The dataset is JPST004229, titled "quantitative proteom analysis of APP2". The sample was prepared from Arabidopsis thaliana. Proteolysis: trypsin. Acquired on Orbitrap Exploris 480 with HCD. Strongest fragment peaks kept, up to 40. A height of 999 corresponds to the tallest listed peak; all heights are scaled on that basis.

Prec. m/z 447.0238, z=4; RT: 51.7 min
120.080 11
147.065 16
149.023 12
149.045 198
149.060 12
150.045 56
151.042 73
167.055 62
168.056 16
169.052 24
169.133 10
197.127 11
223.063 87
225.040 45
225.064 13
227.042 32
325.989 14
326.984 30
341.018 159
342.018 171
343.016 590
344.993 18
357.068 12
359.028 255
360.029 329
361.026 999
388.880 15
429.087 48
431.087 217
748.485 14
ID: ESLRLEPVIPILLHR
Est. probability: 0.60
Runners-up: another sequence or form (confidence 0.40)
Fragment annotation: 748.485 (y6)